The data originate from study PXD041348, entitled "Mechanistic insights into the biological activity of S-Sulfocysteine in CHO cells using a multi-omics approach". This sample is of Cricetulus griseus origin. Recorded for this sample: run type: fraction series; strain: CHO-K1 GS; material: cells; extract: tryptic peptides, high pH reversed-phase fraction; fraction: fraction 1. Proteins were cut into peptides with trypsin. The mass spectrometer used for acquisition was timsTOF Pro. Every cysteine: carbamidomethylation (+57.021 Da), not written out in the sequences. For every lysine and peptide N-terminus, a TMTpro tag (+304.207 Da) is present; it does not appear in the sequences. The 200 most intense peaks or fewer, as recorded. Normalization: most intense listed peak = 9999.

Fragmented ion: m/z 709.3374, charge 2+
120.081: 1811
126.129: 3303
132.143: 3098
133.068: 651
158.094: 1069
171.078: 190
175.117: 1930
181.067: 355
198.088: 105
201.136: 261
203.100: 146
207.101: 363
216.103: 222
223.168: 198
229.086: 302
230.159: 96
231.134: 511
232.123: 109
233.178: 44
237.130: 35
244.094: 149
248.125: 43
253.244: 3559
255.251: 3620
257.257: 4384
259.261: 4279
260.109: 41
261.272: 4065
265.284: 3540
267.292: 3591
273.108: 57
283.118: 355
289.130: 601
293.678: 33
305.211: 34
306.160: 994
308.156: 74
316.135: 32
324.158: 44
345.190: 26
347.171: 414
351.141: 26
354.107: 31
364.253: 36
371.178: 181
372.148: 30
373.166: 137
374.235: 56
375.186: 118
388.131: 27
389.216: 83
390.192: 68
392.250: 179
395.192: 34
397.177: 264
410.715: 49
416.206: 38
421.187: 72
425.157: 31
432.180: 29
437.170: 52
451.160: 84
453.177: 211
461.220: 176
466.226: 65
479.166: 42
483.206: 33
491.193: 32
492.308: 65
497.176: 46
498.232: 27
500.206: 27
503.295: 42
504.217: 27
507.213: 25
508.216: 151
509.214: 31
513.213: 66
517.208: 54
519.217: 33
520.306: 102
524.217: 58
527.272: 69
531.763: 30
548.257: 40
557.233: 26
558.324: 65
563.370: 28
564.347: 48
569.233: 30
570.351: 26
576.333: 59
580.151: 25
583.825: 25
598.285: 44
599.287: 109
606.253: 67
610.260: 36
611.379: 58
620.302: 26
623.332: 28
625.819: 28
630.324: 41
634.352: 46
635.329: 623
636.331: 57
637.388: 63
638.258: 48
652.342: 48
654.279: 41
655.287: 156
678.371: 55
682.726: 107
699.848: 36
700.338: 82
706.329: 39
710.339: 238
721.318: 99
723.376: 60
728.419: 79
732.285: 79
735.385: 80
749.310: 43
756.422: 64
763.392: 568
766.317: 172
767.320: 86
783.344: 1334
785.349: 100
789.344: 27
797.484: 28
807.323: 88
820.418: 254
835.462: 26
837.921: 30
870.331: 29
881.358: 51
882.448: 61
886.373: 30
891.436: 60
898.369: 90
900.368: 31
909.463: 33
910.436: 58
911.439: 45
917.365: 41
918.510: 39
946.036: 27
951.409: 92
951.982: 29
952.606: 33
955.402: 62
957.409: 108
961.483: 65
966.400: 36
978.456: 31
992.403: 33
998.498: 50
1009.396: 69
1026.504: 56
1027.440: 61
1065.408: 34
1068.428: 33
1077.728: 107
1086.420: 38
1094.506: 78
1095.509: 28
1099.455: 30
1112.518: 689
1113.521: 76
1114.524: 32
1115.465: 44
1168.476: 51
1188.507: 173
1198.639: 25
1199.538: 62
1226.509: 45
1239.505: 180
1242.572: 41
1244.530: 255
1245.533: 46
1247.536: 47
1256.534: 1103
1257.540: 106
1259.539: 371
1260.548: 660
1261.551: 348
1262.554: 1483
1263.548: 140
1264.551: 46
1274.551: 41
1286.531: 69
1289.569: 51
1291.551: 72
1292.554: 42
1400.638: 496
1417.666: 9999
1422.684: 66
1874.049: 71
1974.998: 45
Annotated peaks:
y1+: 175.117
y2+: 306.160
y3+: 421.187
y4+: 508.216
y5+: 655.287
y6+: 783.344
y7+: 898.369
b1+: 392.250
b2+: 520.306
b3+: 635.329
b4+: 763.392
b7+: 1112.518
y1-NH3+: 158.094
y2-NH3+: 289.130
y4-NH3+: 491.193
y5-NH3+: 638.258
y6-NH3+: 766.317
y8-NH3+: 1009.396
b7-H2O+: 1094.506
a1+: 364.253
a2+: 492.308
p-H2O++: 700.338
p+: 1417.666
Imm-F: 120.081
reporter ion: 126.129
reporter ion: 132.143
b3+ 13C: 636.331
y6-NH3+ 13C: 767.320
b7-H2O+ 13C: 1095.509
b7+ 13C: 1113.521
b7+ 13C2: 1114.524
Suggested sequence: SQDQFSDMR (0.99)
Modifications: only the fixed ones
Formula: C52[13C]7H93N15[15N]2O21S
Calculated mass: 1416.6628 Da
Bond coverage: 8 of 8
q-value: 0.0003
Order not fixed by the main ion series: none